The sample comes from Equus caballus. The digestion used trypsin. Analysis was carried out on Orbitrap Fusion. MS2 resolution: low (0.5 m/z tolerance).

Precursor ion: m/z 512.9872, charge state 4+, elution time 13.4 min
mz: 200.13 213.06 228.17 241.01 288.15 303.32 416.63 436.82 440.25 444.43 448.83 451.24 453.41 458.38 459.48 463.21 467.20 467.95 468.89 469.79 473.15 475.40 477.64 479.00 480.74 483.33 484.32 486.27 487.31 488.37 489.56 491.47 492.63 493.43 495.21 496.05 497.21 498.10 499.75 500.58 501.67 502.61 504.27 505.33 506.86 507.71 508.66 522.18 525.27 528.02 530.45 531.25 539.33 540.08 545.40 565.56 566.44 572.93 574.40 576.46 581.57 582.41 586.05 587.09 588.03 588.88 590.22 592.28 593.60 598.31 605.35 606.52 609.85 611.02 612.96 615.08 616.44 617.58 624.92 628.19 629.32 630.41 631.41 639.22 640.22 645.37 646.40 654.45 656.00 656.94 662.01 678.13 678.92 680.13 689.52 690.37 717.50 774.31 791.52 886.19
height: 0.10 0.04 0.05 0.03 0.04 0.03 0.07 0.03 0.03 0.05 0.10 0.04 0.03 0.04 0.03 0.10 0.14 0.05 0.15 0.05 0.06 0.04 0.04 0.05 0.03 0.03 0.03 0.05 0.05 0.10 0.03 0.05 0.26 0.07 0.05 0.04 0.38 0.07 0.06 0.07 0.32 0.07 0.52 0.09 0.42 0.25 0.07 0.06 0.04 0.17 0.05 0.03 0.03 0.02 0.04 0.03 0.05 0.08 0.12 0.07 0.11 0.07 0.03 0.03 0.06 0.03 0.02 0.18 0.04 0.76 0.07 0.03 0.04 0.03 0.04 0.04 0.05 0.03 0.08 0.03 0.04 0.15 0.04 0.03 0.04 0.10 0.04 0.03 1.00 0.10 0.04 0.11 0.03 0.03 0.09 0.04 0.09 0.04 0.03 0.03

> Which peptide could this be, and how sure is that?
C(cam)PPIGM(ox)ESHHIEDNQIR (99%)

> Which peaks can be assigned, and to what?
y(2)+ at 288.15, y(5)+ at 645.37, y(6)+ at 774.31, y(11)++ at 689.52, y(13)+++ at 528.02, y(15)+++ at 598.31, y(16)+++ at 630.41, b(5)+ at 525.27, b(12)+++ at 468.89, a(5)+ at 497.21, y(9)++ or b(10)++ at 581.57, y(5)+ iso1 at 646.40